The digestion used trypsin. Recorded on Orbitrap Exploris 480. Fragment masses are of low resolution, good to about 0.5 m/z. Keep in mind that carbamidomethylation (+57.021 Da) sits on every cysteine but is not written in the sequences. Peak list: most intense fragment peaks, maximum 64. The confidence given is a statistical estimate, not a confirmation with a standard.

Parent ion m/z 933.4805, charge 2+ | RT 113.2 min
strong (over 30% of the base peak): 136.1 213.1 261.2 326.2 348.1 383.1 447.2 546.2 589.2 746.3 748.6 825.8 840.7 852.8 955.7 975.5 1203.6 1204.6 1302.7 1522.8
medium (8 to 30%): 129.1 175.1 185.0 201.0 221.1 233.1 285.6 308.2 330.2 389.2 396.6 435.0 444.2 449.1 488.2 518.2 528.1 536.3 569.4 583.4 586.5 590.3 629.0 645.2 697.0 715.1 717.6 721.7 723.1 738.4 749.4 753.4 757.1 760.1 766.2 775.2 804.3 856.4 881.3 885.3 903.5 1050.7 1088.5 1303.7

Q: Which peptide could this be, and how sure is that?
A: ETLGYVDINLSDVVSNK (near certain)

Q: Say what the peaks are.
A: y1-H2O 129.1, immonium Y 136.1, b2-H2O 213.1, y2 261.2, b3-H2O 326.2, y3-H2O 330.2, y3 348.1, b4-H2O 383.1, y4 447.2, y9++ 488.2, y5 or b5-H2O 546.2, b6-H2O 645.2, y7 748.6, y9 975.5, y10 1088.5, y11 1203.6, y11 iso1 1204.6, y12 1302.7, y12 iso1 1303.7, y14 1522.8